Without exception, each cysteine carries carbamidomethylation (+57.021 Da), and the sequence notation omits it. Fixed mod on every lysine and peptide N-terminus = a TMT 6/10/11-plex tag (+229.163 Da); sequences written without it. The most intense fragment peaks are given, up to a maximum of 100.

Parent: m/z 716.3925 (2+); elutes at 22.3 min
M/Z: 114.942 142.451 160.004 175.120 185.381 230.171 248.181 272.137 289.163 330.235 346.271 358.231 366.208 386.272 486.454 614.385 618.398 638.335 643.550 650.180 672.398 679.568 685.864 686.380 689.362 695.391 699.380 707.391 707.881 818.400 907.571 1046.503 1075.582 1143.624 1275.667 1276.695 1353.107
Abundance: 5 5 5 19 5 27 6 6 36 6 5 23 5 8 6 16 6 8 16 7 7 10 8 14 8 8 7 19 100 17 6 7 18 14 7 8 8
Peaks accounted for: [(175.120, "y1"), (289.163, "y2"), (689.362, "y6"), (818.400, "y7"), (1046.503, "y9"), (386.272, "b1"), (614.385, "b3"), (1143.624, "b8"), (272.137, "y2-NH3"), (707.391, "prec-H2O++"), (707.881, "prec-NH3++"), (230.171, "tag ion")]
Peptide candidates: {"RLDELSAENR": "98%"}
Mods: only the fixed ones
Formula: C56[13C]4H103N18[15N]O21
Monoisotopic mass: 1430.7680 Da
Organism: Mus musculus

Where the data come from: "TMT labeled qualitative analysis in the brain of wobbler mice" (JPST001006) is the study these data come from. Organism(s): Mus musculus. Brain proteins digested, TMT-labelled, pooled, high-pH reversed-phase fractionated; LC-MS/MS on Q Exactive. Sample details: material: brain; tmt mix: wobbler and wild type; fraction: 5. The peptides come from proteins digested with trypsin. Instrument for these spectra: Q Exactive.